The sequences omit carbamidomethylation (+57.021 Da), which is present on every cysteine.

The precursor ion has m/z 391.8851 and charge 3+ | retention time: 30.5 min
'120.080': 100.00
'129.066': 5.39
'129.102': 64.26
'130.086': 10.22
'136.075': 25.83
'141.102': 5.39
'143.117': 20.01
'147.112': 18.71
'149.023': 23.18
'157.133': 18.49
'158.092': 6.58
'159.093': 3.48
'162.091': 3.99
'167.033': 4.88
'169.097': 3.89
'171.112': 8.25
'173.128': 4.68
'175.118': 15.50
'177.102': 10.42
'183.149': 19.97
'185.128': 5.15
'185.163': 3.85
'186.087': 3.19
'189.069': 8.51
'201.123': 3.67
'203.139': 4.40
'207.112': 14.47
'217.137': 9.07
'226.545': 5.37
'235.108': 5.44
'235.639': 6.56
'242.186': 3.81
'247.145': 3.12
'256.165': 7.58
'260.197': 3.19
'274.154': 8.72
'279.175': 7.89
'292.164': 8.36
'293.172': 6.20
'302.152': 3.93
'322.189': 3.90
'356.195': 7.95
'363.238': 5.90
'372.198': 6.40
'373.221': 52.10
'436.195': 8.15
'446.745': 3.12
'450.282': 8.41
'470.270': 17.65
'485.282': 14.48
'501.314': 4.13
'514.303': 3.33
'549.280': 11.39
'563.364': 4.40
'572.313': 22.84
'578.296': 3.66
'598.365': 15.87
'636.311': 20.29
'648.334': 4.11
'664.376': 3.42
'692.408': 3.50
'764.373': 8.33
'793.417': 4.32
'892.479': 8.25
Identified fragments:
y1 +R 175.118
y3 +PT 373.221
y4 +P 470.270
y4^2 235.639
y6 +YM 764.373
b2 +AP 169.097
y1-17 158.092
y3-17 356.195
a2 141.102
immonium Y 136.075
Putative peptide: APLKYMPPTR
Assignment confidence: near certain, 99%
Close rivals: n/a
Calculated mass: 1172.6376 Da | Precursor error: -3.5 ppm | Intensity explained: 20% | Cleavages seen: 5 of 9 | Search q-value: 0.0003 | Species: Fervidobacterium pennivorans | Precursor neutral mass: 1172.633 Da | Residues whose order the peaks leave open: A1-P2, L3-K4, Y5-M6, P8-T9

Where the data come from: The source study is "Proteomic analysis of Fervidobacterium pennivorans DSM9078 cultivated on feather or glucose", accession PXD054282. Biological source: Fervidobacterium pennivorans DSM 9078. Experimental condition: strain: DSM 9078; genome: CP003260. The sample was digested using trypsin. Run on Orbitrap Exploris 480.